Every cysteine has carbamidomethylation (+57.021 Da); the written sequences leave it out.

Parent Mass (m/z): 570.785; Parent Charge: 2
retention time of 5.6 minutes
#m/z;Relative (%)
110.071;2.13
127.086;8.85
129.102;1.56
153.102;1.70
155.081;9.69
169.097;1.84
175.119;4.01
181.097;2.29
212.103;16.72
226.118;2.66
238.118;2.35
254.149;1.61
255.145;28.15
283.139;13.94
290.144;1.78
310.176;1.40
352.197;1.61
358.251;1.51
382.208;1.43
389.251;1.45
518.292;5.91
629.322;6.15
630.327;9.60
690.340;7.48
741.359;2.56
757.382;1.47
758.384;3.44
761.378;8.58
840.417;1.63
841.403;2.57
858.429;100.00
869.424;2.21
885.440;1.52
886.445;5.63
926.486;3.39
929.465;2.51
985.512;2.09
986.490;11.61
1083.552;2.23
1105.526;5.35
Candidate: GPGAPAGDELTR [0.99]
Matched intensity: 78% | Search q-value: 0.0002 | Order not fixed by the main ion series: G1-P2, G7-D8, L10-T11
Peaks accounted for:
127.086  a_2
155.081  b_2
169.097  internal AP
175.119  y_1
212.103  b_3
226.118  internal PGA
255.145  a_4
283.139  b_4
389.251  y_3
518.292  y_4
690.340  y_6
761.378  y_7
840.417  y_8-H2O
841.403  y_8-NH3
858.429  y_8
929.465  y_9
986.490  y_10

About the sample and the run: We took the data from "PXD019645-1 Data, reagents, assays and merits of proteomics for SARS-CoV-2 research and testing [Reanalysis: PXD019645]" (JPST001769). Protease for the digest: trypsin. Data acquired on Orbitrap Fusion Lumos.